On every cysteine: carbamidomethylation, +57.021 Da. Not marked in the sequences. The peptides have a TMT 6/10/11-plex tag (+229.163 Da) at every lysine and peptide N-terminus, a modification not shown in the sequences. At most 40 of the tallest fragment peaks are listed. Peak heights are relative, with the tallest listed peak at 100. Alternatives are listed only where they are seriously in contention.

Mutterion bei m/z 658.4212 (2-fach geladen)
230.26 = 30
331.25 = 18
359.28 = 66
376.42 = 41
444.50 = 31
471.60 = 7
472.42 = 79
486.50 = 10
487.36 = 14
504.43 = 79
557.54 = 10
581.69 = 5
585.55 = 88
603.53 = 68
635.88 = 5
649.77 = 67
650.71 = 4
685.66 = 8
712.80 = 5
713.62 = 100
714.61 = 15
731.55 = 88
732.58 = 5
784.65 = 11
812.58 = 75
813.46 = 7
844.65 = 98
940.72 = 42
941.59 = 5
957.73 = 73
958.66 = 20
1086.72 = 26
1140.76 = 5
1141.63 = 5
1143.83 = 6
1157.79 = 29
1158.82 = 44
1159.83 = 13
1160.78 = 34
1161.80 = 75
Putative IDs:
1. EIIQVQK (prob. 99%)
Mods: only the fixed ones
Elemental formula: C54[13C]8H108N12[15N]2O16
Theoretical neutral mass: 1314.8277 Da
Bonds covered: 6 of 6
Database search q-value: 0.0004
Protein's organism: Mus musculus
Order taken from the database: none
Peaks accounted for: 331.25 = a1; 359.28 = b1; 376.42 = y1; 444.50 = a2; 472.42 = b2; 486.50 = y2-H2O; 487.36 = y2-NH3; 504.43 = y2; 557.54 = a3; 585.55 = b3; 603.53 = y3; 649.77 = p-H2O^2+; 685.66 = a4; 713.62 = b4; 714.61 = b4 M+1; 731.55 = y4; 732.58 = y4 M+1; 784.65 = a5; 812.58 = b5; 813.46 = b5 M+1; 844.65 = y5; 940.72 = b6; 941.59 = b6 M+1; 957.73 = y6; 958.66 = y6 M+1

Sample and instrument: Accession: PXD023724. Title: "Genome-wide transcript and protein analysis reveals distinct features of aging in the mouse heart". Sample from Mus musculus. Recorded for this sample: strain: Diversity Outbred; material: heart; mixed in run: 10 mice of ages 6, 12 and 18 months, both sexes. Peptides were generated by digestion with trypsin. The instrument in this experiment was Orbitrap Fusion; ions were fragmented by CID. The fragment scans are low resolution (about ±0.5 m/z).